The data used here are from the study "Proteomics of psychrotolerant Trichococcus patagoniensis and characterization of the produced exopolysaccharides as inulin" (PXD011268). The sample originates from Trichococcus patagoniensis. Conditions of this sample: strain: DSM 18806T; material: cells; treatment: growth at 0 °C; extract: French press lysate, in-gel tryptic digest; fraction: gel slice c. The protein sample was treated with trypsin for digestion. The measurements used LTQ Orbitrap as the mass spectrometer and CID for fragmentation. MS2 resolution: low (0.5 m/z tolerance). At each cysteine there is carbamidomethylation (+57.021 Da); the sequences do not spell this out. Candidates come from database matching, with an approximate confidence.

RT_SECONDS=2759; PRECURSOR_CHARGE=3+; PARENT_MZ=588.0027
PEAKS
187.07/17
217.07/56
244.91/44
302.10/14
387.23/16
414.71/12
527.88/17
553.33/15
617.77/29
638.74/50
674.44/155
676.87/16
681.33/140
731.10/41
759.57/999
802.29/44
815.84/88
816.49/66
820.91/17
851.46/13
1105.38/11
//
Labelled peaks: 1105.38 -> y10 | 617.77 -> y11(2+) | 674.44 -> y12(2+) | 731.10 -> y13(2+) | 759.57 -> y14(2+) | 815.84 -> y15(2+) | 244.91 -> b2 | 217.07 -> a2
Interpretation: MLGLLEDASFPIKSLK (very likely, 90%)
PTMs: none | Calculated mass: 1760.9746 Da | Mass error: +6.6 ppm | Backbone bonds with an ion: 6 of 15 | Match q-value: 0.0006 | From protein: Aspartate-semialdehyde dehydrogenase (asd, A0A2T5IRF1) | Residues whose order the peaks leave open: D7-K16